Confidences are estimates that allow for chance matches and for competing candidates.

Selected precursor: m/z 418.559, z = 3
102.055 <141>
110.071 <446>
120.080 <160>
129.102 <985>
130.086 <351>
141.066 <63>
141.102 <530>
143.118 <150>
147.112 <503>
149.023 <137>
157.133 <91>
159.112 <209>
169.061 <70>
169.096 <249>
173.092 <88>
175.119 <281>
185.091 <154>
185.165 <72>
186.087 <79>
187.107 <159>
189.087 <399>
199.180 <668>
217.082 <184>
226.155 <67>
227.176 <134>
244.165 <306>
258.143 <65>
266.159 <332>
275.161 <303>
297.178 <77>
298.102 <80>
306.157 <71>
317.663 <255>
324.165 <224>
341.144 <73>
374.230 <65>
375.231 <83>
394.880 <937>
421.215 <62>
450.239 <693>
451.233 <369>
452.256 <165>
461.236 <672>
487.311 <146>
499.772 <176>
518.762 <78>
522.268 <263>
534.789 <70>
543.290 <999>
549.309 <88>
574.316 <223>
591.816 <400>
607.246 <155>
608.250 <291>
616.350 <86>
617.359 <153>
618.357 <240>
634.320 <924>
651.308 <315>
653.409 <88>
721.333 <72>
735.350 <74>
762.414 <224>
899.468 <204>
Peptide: APSVHKPNFEK, 99%
Modifications: none | Molecular formula: C57H88N16O16 | Monoisotopic mass: 1252.6564 Da | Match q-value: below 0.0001 | Observed mass: 1252.655 Da
Identified fragments:
102.055 <141> immonium E
110.071 <446> immonium H
120.080 <160> immonium F
129.102 <985> y1-H2O
130.086 <351> y1-NH3
141.066 <63> ?
141.102 <530> a2
143.118 <150> ?
147.112 <503> y1
149.023 <137> ?
157.133 <91> ?
159.112 <209> ?
169.061 <70> ?
169.096 <249> b2
173.092 <88> ?
175.119 <281> ?
185.091 <154> ?
185.165 <72> ?
186.087 <79> ?
187.107 <159> ?
189.087 <399> ?
199.180 <668> ?
217.082 <184> ?
226.155 <67> ?
227.176 <134> ?
244.165 <306> ?
258.143 <65> y2-H2O
266.159 <332> ?
275.161 <303> ?
297.178 <77> ?
298.102 <80> ?
306.157 <71> int. SVH-H2O
317.663 <255> y5(2+)
324.165 <224> int. SVH
341.144 <73> ?
374.230 <65> ?
375.231 <83> ?
394.880 <937> y10(3+)
421.215 <62> ?
450.239 <693> y7(2+)
451.233 <369> ?
452.256 <165> ?
461.236 <672> ?
487.311 <146> ?
499.772 <176> y8(2+)
518.762 <78> ?
522.268 <263> ?
534.789 <70> ?
543.290 <999> y9(2+)
549.309 <88> int. PSVHK
574.316 <223> ?
591.816 <400> y10(2+)
607.246 <155> ?
608.250 <291> ?
616.350 <86> ?
617.359 <153> ?
618.357 <240> ?
634.320 <924> y5
651.308 <315> ?
653.409 <88> ?
721.333 <72> ?
735.350 <74> ?
762.414 <224> y6
899.468 <204> y7

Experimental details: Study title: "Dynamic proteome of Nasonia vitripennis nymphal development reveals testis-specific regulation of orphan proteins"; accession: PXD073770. The specimen is from Nasonia vitripennis. Digestion: trypsin. Instrument of acquisition: Q Exactive HF.